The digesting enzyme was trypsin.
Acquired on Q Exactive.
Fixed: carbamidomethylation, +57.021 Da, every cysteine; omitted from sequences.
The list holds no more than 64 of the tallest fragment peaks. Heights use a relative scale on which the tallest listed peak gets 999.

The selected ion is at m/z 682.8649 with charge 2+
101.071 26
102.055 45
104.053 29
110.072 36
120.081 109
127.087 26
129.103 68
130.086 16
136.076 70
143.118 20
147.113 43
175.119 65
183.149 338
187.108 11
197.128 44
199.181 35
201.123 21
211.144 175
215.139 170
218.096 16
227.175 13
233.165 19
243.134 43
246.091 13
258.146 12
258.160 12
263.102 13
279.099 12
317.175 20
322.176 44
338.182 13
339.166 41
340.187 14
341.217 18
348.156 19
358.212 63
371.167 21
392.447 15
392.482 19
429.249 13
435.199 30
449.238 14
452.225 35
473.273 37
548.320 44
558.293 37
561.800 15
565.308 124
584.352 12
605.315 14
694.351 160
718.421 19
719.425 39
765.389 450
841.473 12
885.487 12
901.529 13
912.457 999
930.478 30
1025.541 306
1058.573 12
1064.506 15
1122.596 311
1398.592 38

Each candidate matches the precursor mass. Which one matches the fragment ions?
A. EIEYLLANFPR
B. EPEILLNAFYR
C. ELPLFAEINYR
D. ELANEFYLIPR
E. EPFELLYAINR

It is C, ELPLFAEINYR. Matched ions (b and y): 4 for A, 2 for B, 12 for C, 4 for D and 1 for E.

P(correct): 99%
Interpreted peaks:
| m/z | ion |
|---|---|
| 175.119 | y1 |
| 338.182 | y2 |
| 452.225 | y3 |
| 565.308 | y4 |
| 694.351 | y5 |
| 765.389 | y6 |
| 912.457 | y7 |
| 1025.541 | y8 |
| 1122.596 | y9 |
| 561.800 | y9++ |
| 243.134 | b2 |
| 340.187 | b3 |
| 435.199 | y3-NH3 |
| 339.166 | y5-NH3++ |
| 322.176 | b3-H2O |
| 102.055 | a1 |
| 215.139 | a2 |
| 183.149 | int(LP-CO) |
| 211.144 | int(LP) |
| 348.156 | int(FAE) |
| 358.212 | int(PLF) |
| 429.249 | int(PLFA) |
| 558.293 | int(PLFAE) |
| 120.081 | Imm-F |
| 136.076 | Imm-Y |